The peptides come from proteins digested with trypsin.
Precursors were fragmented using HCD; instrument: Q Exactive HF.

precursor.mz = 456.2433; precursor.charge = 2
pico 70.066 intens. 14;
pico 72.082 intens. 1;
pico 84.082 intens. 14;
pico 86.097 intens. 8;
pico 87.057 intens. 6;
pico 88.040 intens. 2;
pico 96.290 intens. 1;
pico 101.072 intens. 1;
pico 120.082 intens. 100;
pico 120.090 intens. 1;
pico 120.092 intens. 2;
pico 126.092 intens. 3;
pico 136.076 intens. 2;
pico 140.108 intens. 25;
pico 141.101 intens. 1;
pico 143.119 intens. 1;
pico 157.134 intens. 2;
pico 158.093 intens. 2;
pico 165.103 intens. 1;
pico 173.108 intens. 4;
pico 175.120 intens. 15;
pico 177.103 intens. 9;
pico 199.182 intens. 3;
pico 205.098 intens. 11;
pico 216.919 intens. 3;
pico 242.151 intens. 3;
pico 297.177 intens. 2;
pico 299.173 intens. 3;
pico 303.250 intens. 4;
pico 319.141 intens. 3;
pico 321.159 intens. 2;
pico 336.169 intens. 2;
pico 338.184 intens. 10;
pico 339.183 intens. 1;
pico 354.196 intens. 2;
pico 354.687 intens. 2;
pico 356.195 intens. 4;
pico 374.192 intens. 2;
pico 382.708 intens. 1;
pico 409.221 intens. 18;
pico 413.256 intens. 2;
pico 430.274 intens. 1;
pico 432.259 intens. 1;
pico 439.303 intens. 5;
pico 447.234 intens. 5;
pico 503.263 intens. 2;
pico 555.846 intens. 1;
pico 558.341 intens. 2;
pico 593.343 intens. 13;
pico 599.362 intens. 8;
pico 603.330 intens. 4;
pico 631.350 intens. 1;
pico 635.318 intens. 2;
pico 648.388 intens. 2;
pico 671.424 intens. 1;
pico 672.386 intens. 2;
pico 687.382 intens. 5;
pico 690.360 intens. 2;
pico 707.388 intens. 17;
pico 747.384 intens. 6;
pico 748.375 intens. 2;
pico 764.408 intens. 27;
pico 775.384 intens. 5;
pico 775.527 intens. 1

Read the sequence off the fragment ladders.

A neutral mass of 910.472 Da follows from the precursor at m/z 456.2433 with charge 2+.

y ions in order from the C-terminus, measured from water plus a proton (19.018):
y1 175.120: +156.102 = R
y2 338.184: +163.064 = Y
y3 409.221: +71.037 = A
y ion 593.343: +184.122 = a gap that could be A + L/I
y ion 707.388: +114.045 = N
y ion 764.408: +57.020 = G
From the last y ion to the intact peptide (MH+): 147.07 = F

The b series is read from the N-terminus and starts from a proton (1.007):
b2 205.098: +204.091 = a gap that could be F + G
b3 319.141: +114.043 = N
b ion 503.263: +184.122 = a gap that could be A + L/I
End of the b ladder to MH+ - H2O: 390.21 = an open gap

Combined: FGN[184.122]AYR. These steps give only the mass of each gap.

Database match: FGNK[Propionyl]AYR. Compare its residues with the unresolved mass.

K[Propionyl] weighs 184.121, for the gap of 184.122.
Its calculated mass is 910.466 Da, and the precursor gives 910.472.

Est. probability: 90%
Ions assigned: 175.120 is y1, 338.184 is y2, 409.221 is y3, 593.343 is y4, 297.177 is y4(2+), 707.388 is y5, 354.196 is y5(2+), 764.408 is y6, 382.708 is y6(2+), 205.098 is b2, 319.141 is b3, 503.263 is b4, 158.093 is y1-NH3, 321.159 is y2-NH3, 690.360 is y5-NH3, 747.384 is y6-NH3, 374.192 is y6-NH3(2+), 177.103 is a2, 447.234 is precursor-H2O(2+), 299.173 is NK[Propionyl] internal, 356.195 is GNK[Propionyl] internal, 87.057 is Imm-N, 120.082 is Imm-F, 136.076 is Imm-Y